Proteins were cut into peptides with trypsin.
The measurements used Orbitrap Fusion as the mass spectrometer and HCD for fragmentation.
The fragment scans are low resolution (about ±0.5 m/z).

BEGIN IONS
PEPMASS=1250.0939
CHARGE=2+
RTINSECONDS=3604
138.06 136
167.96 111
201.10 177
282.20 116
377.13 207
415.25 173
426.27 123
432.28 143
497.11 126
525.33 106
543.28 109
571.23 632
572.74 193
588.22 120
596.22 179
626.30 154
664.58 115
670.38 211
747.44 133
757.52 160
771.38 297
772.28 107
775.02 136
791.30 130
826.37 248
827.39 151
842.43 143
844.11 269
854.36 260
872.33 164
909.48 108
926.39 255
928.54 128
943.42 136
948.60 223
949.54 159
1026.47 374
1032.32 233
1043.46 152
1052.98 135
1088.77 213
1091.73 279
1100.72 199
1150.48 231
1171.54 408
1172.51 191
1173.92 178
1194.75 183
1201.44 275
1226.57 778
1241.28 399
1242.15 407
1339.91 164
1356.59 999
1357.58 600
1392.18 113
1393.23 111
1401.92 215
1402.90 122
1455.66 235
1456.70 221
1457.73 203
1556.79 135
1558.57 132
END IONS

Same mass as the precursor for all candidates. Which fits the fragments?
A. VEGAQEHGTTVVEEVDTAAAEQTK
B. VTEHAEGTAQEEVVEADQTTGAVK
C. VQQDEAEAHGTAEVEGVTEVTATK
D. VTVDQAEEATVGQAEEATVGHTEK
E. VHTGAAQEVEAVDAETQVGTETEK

The answer is D. Totals of matched b and y ions: 2 for A, 3 for B, 2 for C, 17 for D and 3 for E.

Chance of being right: 99%
Annotated peaks: 201.10 is b2, 282.20 is b3-H2O, 377.13 is y3, 415.25 is b4, 497.11 is y4-NH3, 525.33 is b5-H2O, 543.28 is b5, 571.23 is y5, 596.22 is b6-H2O, 670.38 is y6, 771.38 is y7, 772.28 is y7 isotope, 842.43 is y8, 854.36 is b8-H2O, 872.33 is b8, 926.39 is b9-NH3, 943.42 is b9, 1026.47 is b10-H2O, 1171.54 is y11, 1172.51 is y11 isotope, 1241.28 is precursor-H2O++, 1356.59 is y13, 1357.58 is y13 isotope, 1455.66 is y14, 1456.70 is y14 isotope, 1556.79 is y15